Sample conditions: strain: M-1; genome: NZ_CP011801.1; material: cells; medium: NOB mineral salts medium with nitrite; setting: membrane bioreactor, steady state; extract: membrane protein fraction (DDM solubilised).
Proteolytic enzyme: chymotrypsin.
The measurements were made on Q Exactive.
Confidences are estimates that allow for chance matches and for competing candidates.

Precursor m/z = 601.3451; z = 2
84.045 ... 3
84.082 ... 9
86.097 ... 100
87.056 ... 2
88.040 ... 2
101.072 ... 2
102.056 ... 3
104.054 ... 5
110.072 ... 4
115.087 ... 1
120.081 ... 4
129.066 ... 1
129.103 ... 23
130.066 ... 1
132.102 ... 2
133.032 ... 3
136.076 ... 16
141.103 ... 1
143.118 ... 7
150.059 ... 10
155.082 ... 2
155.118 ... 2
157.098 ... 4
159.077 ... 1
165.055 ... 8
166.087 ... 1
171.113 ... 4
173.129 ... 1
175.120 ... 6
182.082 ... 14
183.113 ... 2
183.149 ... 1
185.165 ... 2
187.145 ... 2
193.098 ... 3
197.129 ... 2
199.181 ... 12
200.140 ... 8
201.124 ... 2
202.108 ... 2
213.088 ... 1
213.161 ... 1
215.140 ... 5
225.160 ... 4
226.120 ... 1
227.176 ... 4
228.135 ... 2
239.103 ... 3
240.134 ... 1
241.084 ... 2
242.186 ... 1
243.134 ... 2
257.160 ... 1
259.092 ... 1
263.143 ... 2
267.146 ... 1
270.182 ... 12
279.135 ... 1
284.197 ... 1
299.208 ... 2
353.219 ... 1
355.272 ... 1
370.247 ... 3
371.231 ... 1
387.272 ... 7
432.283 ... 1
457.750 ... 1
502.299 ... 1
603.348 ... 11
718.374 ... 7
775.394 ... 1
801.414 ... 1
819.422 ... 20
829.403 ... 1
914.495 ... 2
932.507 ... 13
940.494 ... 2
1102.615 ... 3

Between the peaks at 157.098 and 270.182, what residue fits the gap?
It works out to 113.084, which fits leucine or isoleucine (L/I) (residue mass 113.084).

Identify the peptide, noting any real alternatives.
VGILTDTDIVR
How sure: 0.99
Other contenders: none in contention

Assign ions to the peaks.
y1 175.120
y3 387.272
y4 502.299
y5 603.348
y6 718.374
y7 819.422
y8 932.507
y10 1102.615
b2 157.098
b3 270.182
y2-NH3 257.160
y3-NH3 370.247
y7-H2O 801.414
y8-H2O 914.495
y8-H2O²⁺ 457.750
a2 129.103
a3 242.186
int(GI-CO) 143.118
int(GI) 171.113
int(IV-CO) 185.165
int(LT-CO) 187.145
int(LT-H2O) 197.129
int(IL-CO) 199.181
int(IV) 213.161
int(LT) 215.140
int(IL) 227.176
int(GIL) 284.197
imm. L/I 86.097
imm. D 88.040

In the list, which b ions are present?
b2 and b3.

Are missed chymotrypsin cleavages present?
Count: 1. Location: after L4.